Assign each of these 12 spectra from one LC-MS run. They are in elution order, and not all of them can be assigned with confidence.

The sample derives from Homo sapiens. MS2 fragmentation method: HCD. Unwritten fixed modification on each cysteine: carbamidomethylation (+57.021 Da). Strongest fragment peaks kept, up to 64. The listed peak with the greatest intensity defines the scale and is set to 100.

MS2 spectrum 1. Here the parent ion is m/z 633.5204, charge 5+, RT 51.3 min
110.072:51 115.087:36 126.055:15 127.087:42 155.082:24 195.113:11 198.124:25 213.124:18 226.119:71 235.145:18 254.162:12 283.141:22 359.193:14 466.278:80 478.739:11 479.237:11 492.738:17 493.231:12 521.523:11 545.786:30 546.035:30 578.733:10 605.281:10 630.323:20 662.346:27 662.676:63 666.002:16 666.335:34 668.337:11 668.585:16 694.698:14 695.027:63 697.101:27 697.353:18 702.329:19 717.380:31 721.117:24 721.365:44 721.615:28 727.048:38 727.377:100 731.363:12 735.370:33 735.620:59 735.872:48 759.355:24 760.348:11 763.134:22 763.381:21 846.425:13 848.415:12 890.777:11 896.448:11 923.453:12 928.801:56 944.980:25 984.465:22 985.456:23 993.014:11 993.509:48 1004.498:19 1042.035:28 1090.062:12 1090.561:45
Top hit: PQGPPQQGGHPPPPQGRPQGPPQQ(deam)GGHPRPP - medium / PQGPPQQGGHPPPPQGRPQGPPQ(deam)QGGHPRPP - very low / PQGPPQQGGHPPPPQ(deam)GRPQGPPQQGGHPRPP - very low / PQGPPQQGGHPPPPQGRPQ(deam)GPPQQGGHPRPP - very low
Taxon: Homo sapiens
Annotation under the best match: 727.377 [y21³⁺], 466.278 [y4], 226.119 [b2], 695.027 [y20³⁺], 662.676 [y19³⁺], 928.801 [y27³⁺], 110.072 [immonium H], 993.509 [y19²⁺], 1090.561 [y21²⁺], 127.087 [internal GP-CO], 666.335 [b20³⁺ iso1], 717.380 [y7], 1042.035 [y20²⁺], 944.980 [y18²⁺], 198.124 [a2], 155.082 [internal GP], 984.465 [b10], 283.141 [b3], 630.323 [y18³⁺], 213.124 [y2], 492.738 [b10²⁺], 666.002 [b20³⁺], 359.193 [y7²⁺], 846.425 [y8], 254.162 [internal RP], 479.237 [y9-NH3²⁺], 195.113 [y2-H2O], 896.448 [y17²⁺], 605.281 [internal PQQGGH]

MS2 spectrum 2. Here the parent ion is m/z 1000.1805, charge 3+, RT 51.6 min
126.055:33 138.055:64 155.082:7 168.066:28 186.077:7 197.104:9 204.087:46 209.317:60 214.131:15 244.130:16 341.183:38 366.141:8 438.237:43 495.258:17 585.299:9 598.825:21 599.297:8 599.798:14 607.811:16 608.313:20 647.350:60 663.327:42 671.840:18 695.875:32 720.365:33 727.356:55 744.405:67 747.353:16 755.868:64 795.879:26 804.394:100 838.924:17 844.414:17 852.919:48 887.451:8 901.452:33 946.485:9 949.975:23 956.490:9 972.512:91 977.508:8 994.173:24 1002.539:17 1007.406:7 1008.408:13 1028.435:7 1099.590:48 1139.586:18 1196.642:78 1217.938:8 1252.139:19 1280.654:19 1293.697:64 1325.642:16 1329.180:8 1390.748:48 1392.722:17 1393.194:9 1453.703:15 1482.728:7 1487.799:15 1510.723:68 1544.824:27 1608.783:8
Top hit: GRPQGPPQQGGHQQGPPPPPPGKPQGPPPQ via the M+1 peak - fairly high
Bonds covered: 16 of 29; Taxon: Homo sapiens
Annotation: 804.394 [b16²⁺], 1196.642 [y12], 1510.723 [b15], 744.405 [y15²⁺], 755.868 [b15²⁺], 1293.697 [y13], 647.350 [y13²⁺], 727.356 [b14²⁺], 852.919 [b17²⁺], 1390.748 [y14], 1099.590 [y11], 438.237 [y4], 663.327 [b13²⁺], 341.183 [y3], 720.365 [y7], 901.452 [b18²⁺], 695.875 [y14²⁺], 1544.824 [y16], 795.879 [b16-NH3²⁺], 994.173 [prec-NH3³⁺], 949.975 [b19²⁺], 598.825 [y12²⁺], 1280.654 [b26²⁺], 1252.139 [b25²⁺], 1139.586 [b23²⁺], 495.258 [y5], 844.414 [b17-NH3²⁺], 1002.539 [y10], 747.353 [b15-NH3²⁺], 244.130 [y2], 1325.642 [b13], 214.131 [b2], 1453.703 [b14], 1487.799 [y15], 599.798 [b12²⁺ iso1], 197.104 [b2-NH3], 946.485 [b9], 599.297 [b12²⁺], 1329.180 [b27²⁺], 1482.728 [a15], 155.082 [internal GP]

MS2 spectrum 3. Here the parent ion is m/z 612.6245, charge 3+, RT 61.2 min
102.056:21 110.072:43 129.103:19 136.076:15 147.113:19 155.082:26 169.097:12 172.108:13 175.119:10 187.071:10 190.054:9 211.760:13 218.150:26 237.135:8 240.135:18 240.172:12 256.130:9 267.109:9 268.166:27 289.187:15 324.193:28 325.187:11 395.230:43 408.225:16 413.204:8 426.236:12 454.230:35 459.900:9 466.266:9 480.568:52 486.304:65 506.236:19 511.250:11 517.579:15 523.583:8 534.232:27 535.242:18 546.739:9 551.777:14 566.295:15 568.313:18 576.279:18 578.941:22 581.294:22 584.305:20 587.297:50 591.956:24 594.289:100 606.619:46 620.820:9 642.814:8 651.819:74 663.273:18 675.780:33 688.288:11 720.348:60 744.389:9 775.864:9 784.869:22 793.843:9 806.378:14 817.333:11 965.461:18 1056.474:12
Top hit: (pyro)-QGVEHEASRDEEPRLT - fairly high
Bonds covered: 7 of 15; Taxon: Homo sapiens
Annotation: 651.819 [y11²⁺], 486.304 [y4], 720.348 [y12²⁺], 587.297 [y10²⁺], 606.619 [prec-H2O³⁺], 110.072 [immonium H], 675.780 [b12²⁺], 534.232 [b5], 784.869 [y13²⁺], 102.056 [y1-H2O], 506.236 [a5], 240.135 [a3], 663.273 [b6], 551.777 [y9²⁺], 546.739 [b10²⁺], 775.864 [y13-H2O²⁺], 744.389 [y6], 793.843 [b14-NH3²⁺], 642.814 [y11-H2O²⁺], 523.583 [y13³⁺]

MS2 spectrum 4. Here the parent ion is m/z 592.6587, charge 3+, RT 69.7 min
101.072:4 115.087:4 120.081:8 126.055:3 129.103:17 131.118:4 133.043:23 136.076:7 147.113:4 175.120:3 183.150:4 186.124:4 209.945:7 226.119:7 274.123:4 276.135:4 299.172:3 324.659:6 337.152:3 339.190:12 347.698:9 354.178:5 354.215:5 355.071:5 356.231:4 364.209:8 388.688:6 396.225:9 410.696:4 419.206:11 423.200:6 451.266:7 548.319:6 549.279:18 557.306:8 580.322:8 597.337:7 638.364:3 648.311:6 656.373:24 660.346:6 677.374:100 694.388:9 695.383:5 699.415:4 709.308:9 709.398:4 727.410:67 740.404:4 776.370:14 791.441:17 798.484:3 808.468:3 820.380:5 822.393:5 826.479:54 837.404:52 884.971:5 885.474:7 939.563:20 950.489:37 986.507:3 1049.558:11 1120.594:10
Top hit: KGVAGGSVAVLCPYNRK - high
Bonds covered: 10 of 16; Taxon: Homo sapiens
Annotation: 677.374 [y5], 727.410 [b9], 826.479 [b10], 837.404 [y6], 950.489 [y7], 656.373 [b8], 133.043 [immonium C(cam)], 939.563 [b11], 129.103 [y1-H2O], 339.190 [y5²⁺], 1049.558 [y8], 419.206 [y6²⁺], 1120.594 [y9], 396.225 [b5-NH3], 557.306 [b7], 364.209 [b9²⁺], 580.322 [y4], 136.076 [immonium Y], 660.346 [y5-NH3], 820.380 [y6-NH3], 274.123 [internal LC], 147.113 [y1], 186.124 [b2], 410.696 [y6-NH3²⁺], 709.398 [b9-H2O], 356.231 [b4], 699.415 [a9], 798.484 [a10], 808.468 [b10-H2O], 638.364 [b8-H2O]

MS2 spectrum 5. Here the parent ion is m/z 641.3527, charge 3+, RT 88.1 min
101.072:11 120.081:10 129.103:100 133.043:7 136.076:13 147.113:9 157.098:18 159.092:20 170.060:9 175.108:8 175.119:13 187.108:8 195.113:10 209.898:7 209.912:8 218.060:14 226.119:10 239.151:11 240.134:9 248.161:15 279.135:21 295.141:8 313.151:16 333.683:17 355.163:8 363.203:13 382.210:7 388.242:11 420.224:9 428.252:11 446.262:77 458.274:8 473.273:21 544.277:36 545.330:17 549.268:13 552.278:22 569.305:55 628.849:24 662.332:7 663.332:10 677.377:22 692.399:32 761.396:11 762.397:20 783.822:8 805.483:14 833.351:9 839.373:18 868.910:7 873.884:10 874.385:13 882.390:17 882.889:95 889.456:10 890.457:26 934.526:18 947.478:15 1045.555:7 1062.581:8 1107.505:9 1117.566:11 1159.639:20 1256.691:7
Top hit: KQPSQPPPQEIFVPTTK - high
Bonds covered: 12 of 16; Taxon: Homo sapiens
Annotation: 129.103 [y1-H2O], 446.262 [y4], 569.305 [b5], 692.399 [y6], 628.849 [y11²⁺], 552.278 [b5-NH3], 677.377 [y12²⁺], 1159.639 [y10], 934.526 [y8], 545.330 [y5], 333.683 [b6²⁺], 313.151 [internal QPS], 248.161 [y2], 805.483 [y7], 549.268 [internal PPPQE], 428.252 [y4-H2O], 239.151 [b2-H2O], 1117.566 [b10], 101.072 [immonium Q], 120.081 [immonium F], 420.224 [internal QPPP], 147.113 [y1], 240.134 [b2-NH3], 295.141 [internal QPS-H2O], 355.163 [internal PQE], 175.108 [y3²⁺], 1062.581 [y9], 1045.555 [y9-NH3], 1256.691 [y11], 382.210 [b7²⁺]

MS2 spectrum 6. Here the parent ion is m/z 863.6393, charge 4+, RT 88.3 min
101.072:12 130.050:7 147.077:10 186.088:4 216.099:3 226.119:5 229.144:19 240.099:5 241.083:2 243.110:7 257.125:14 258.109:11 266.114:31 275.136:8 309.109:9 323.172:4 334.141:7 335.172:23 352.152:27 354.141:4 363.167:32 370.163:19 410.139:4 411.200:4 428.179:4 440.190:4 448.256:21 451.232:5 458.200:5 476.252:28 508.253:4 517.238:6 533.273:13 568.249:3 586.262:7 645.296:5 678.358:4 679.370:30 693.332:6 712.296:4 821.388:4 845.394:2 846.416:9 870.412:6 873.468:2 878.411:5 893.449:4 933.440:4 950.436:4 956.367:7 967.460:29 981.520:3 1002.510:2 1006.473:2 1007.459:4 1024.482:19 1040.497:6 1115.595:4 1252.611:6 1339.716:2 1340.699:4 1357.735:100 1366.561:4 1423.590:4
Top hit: (pyro)-QGPPLGGQQSQPSAGDGNQDDGPQQGPPQQGGQQQ - fairly high
Bonds covered: 13 of 34
Annotation: 363.167 [b4], 266.114 [b3], 967.460 [y9], 476.252 [b5], 335.172 [a4], 448.256 [a5], 1024.482 [y10], 257.125 [y2-H2O], 533.273 [b6], 101.072 [immonium Q], 258.109 [y2-NH3], 147.077 [y1], 846.416 [b9], 275.136 [y2], 130.050 [y1-NH3], 243.110 [internal GGQ], 870.412 [y8], 517.238 [y5], 451.232 [internal PPQQ], 645.296 [y6], 950.436 [y9-NH3], 508.253 [internal PQQGP], 933.440 [b10], 1007.459 [y10-NH3], 428.179 [internal PSAGD], 323.172 [internal PPQ], 411.200 [internal GPQQ], 216.099 [internal SAG]

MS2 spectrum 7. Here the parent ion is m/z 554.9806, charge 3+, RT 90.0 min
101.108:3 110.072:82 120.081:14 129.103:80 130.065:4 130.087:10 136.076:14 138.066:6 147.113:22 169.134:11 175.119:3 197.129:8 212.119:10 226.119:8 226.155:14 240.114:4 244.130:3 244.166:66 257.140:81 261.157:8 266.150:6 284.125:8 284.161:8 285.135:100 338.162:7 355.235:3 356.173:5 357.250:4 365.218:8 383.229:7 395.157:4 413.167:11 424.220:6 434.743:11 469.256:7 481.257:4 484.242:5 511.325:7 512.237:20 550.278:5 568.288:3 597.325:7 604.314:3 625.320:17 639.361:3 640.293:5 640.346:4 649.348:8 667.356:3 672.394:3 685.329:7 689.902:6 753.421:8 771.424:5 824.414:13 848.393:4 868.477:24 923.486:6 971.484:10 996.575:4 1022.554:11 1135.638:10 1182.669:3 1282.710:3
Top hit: HFPVSVKPGEEVIPK - high
Bonds covered: 10 of 14
Annotation: 285.135 [b2], 110.072 [immonium H], 257.140 [a2], 129.103 [y1-H2O], 244.166 [y2], 868.477 [y8], 147.113 [y1], 512.237 [internal PGEEV], 625.320 [internal PGEEVI], 226.155 [y2-H2O], 120.081 [immonium F], 413.167 [internal PGEE], 169.134 [internal PV-CO], 434.743 [y8²⁺], 130.087 [y1-NH3], 284.161 [internal PVS], 753.421 [y7-H2O], 197.129 [internal PV], 284.125 [internal PGE], 649.348 [b6-H2O], 511.325 [internal PVSVK], 383.229 [internal PVSV], 689.902 [y13²⁺], 266.150 [internal PVS-H2O], 771.424 [y7], 550.278 [b5-H2O], 357.250 [y3], 481.257 [b4], 996.575 [y9], 101.108 [immonium K], 568.288 [b5], 667.356 [b6], 1182.669 [y11], 639.361 [a6], 604.314 [b11²⁺]

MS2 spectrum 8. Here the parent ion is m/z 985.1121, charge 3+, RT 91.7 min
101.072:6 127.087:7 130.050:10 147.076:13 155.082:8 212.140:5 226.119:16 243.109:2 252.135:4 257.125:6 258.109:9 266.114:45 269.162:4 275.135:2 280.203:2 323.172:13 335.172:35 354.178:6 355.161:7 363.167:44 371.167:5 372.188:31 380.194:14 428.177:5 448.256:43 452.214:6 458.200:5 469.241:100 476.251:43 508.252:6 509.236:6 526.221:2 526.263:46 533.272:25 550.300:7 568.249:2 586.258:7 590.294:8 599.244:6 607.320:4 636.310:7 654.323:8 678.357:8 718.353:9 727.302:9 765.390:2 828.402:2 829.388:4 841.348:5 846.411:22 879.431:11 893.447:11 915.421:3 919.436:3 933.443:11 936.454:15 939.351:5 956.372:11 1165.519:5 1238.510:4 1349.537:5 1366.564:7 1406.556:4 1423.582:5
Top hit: (pyro)-QGPPLGGQQSQPSAGDGNQDDGPQQGPPQQ - fairly high
Bonds covered: 16 of 29
Annotation: 469.241 [y4], 526.263 [y5], 266.114 [b3], 363.167 [b4], 476.251 [b5], 448.256 [a5], 335.172 [a4], 372.188 [y3], 533.272 [b6], 846.411 [b9], 226.119 [internal QP], 936.454 [y9], 380.194 [internal QGPP], 323.172 [internal PPQ], 147.076 [y1], 933.443 [b10], 879.431 [y8], 130.050 [y1-NH3], 258.109 [y2-NH3], 718.353 [b8], 155.082 [internal GP], 590.294 [b7], 654.323 [y6], 127.087 [internal GP-CO], 550.300 [internal PPLGGQ], 355.161 [y3-NH3], 257.125 [y2-H2O], 509.236 [y5-NH3], 508.252 [internal PQQGP], 452.214 [y4-NH3], 354.178 [y3-H2O], 101.072 [immonium Q], 428.177 [internal PSAGD], 371.167 [internal GGQQ], 252.135 [internal GPP], 829.388 [b9-NH3], 919.436 [y9-NH3], 828.402 [b9-H2O], 275.135 [y2], 243.109 [internal NQ]

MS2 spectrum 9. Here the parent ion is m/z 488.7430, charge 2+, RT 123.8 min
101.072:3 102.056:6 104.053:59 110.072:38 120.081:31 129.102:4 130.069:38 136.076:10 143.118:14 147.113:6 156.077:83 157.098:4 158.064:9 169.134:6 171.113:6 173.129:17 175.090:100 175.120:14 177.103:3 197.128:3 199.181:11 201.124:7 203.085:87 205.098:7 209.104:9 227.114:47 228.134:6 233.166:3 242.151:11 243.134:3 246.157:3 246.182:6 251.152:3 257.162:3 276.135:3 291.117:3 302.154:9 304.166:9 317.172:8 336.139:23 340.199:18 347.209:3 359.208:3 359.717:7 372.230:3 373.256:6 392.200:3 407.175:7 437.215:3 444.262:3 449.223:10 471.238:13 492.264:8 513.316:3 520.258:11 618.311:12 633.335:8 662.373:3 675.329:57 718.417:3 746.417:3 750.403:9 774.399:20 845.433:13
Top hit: MAVGFMLAH - high
Bonds covered: 8 of 8
Annotation: 175.090 [a2], 203.085 [b2], 156.077 [y1], 104.053 [immonium M], 675.329 [y6], 227.114 [y2], 110.072 [immonium H], 120.081 [immonium F], 336.139 [internal GFM], 774.399 [y7], 340.199 [y3], 143.118 [internal AV-CO], 845.433 [y8], 471.238 [y4], 618.311 [y5], 449.223 [internal GFML], 209.104 [y2-H2O], 302.154 [b3], 304.166 [internal VGF], 205.098 [internal GF], 171.113 [internal AV], 228.134 [internal AVG], 157.098 [internal VG], 129.102 [internal VG-CO], 392.200 [internal FML], 177.103 [internal GF-CO]

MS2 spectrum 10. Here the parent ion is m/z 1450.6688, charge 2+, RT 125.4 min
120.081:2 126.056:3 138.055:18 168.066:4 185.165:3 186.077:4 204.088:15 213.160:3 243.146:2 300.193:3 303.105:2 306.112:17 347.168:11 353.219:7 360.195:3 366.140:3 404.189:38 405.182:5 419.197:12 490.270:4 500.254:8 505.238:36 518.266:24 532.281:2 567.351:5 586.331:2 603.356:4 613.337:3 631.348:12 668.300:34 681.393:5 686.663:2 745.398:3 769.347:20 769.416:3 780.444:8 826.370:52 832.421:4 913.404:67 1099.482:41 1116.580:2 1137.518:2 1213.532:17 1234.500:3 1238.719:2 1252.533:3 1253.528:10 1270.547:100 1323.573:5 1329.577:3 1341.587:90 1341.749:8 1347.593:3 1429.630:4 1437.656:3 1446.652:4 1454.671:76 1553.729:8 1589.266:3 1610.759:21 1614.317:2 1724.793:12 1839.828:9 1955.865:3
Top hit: VLSAM(ox)INSNDDNGVLAGNWSGTYTGGRD - high
Bonds covered: 22 of 27; Taxon: Homo sapiens
Annotation: 1270.547 [y12], 1341.587 [y13], 1454.671 [y14], 913.404 [y9], 826.370 [y8], 1099.482 [y10], 404.189 [y4], 505.238 [y5], 668.300 [y6], 518.266 [b5], 1610.759 [y16], 769.347 [y7], 306.112 [internal SAM(ox)], 1213.532 [y11], 631.348 [b6], 419.197 [internal LSAM(ox)], 1724.793 [y17], 347.168 [y3], 1253.528 [y12-NH3], 1839.828 [y18], 500.254 [b5-H2O], 1553.729 [y15], 353.219 [b4-H2O], 1323.573 [y13-H2O], 681.393 [b7-CH4SO], 567.351 [b6-CH4SO], 603.356 [a6], 832.421 [b8], 1446.652 [b14], 490.270 [a5], 1429.630 [b14-NH3], 1252.533 [y12-H2O], 613.337 [b6-H2O], 213.160 [b2], 1347.593 [b13], 745.398 [b7], 185.165 [a2], 1329.577 [b13-H2O], 300.193 [b3]

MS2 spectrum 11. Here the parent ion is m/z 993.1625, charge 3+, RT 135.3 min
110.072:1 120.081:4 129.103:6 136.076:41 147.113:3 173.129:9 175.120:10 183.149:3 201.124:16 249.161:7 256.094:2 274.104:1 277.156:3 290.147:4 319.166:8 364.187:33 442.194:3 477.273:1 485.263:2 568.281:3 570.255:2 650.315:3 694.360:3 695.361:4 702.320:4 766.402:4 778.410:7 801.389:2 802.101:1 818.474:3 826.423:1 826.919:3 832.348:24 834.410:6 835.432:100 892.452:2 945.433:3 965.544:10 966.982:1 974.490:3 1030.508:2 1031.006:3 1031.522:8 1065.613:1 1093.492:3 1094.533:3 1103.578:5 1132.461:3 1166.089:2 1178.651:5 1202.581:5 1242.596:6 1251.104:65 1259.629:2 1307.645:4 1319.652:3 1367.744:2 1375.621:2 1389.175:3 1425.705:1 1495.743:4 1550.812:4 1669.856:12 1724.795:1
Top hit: SLYIPSEQQFDPPRPLESDVFIEDR - fairly high
Bonds covered: 11 of 24; Taxon: Homo sapiens
Annotation: 835.432 [y14²⁺], 1251.104 [y21²⁺], 136.076 [immonium Y], 364.187 [b3], 201.124 [b2], 1669.856 [y14], 175.120 [y1], 173.129 [a2], 778.410 [y6], 249.161 [internal LY-CO], 1242.596 [y21-NH3²⁺], 1202.581 [y20²⁺], 120.081 [immonium F], 290.147 [y2], 1307.645 [y22²⁺], 1094.533 [y18²⁺], 826.919 [y14-NH3²⁺], 1389.175 [y23²⁺], 1031.006 [y17²⁺ iso1], 277.156 [internal LY], 1319.652 [y11], 442.194 [internal PSEQ], 570.255 [internal PSEQQ], 1030.508 [y17²⁺], 477.273 [b4], 826.423 [y14-H2O²⁺]

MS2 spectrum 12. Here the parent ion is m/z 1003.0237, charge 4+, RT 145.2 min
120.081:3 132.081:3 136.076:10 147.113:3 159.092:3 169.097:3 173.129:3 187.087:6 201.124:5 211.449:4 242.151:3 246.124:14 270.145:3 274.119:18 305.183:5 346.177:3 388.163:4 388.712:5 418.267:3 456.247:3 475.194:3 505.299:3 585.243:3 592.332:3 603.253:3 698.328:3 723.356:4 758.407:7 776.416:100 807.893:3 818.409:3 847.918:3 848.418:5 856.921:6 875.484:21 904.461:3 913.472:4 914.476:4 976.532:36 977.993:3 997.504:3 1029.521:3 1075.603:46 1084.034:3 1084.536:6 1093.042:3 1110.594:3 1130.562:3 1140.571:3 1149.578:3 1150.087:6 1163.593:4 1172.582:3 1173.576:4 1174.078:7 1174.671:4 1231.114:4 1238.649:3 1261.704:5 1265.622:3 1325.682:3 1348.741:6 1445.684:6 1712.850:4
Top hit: SWNSGALTSGVHTFPAVLQSSGLYSLSSVVTVPSSSLGTK - high
Bonds covered: 22 of 39; Taxon: Homo sapiens
Annotation: 776.416 [y8], 1075.603 [y11], 976.532 [y10], 875.484 [y9], 274.119 [b2], 246.124 [a2], 136.076 [immonium Y], 758.407 [y8-H2O], 1445.684 [b14], 1348.741 [y14], 1150.087 [b23²⁺ iso1], 856.921 [b17²⁺], 1084.536 [b22-NH3²⁺], 201.124 [y4-NH3²⁺], 848.418 [b17-NH3²⁺], 305.183 [y3], 388.712 [y8²⁺], 1261.704 [y13], 913.472 [b18²⁺], 1174.671 [y12], 388.163 [b3], 1712.850 [b17], 1231.114 [b24²⁺], 505.299 [y5], 159.092 [immonium W], 1084.034 [b22-H2O²⁺], 1093.042 [b22²⁺], 1265.622 [b25-H2O²⁺], 603.253 [b6], 698.328 [b7-H2O], 1149.578 [b23²⁺], 592.332 [y6], 585.243 [b6-H2O], 346.177 [internal TFP], 242.151 [internal LQ], 1140.571 [b23-H2O²⁺], 475.194 [b4], 169.097 [internal PA], 120.081 [immonium F], 847.918 [b17-H2O²⁺], 147.113 [y1], 418.267 [y4], 904.461 [b18-H2O²⁺]